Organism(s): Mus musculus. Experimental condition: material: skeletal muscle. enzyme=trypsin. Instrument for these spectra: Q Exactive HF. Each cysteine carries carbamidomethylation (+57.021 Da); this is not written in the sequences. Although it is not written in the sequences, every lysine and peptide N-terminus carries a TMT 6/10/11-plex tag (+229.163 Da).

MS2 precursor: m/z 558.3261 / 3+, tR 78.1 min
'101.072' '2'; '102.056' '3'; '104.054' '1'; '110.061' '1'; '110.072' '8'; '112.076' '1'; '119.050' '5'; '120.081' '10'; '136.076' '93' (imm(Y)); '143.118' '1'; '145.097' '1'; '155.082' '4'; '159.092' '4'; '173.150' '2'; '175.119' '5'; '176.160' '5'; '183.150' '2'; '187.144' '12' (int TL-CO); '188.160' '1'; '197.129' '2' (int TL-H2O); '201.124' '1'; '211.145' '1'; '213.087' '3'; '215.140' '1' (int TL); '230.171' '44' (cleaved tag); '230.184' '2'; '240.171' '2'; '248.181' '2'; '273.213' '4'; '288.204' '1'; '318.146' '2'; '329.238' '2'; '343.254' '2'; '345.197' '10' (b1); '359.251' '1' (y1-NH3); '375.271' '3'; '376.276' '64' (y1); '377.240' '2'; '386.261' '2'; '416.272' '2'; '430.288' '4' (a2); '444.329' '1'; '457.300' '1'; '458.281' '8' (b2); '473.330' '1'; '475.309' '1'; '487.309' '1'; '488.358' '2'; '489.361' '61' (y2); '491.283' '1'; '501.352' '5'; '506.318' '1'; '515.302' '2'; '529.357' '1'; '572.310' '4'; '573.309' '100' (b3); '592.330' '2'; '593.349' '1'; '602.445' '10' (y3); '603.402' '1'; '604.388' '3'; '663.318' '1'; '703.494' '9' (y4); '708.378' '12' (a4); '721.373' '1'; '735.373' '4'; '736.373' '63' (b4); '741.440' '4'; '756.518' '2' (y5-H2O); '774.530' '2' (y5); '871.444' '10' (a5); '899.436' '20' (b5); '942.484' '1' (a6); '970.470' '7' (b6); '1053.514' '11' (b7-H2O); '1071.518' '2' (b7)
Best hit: DLDYYATLLK
Conf.: 99%
Mods: only the fixed ones | Chemical formula: C73[13C]8H127N13[15N]2O22 | Theoretical neutral mass: 1671.9489 Da | Intensity explained: 81% | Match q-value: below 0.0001 | Source protein: AP-1 complex subunit beta-1 (Ap1b1, O35643) | Residues whose order the peaks leave open: none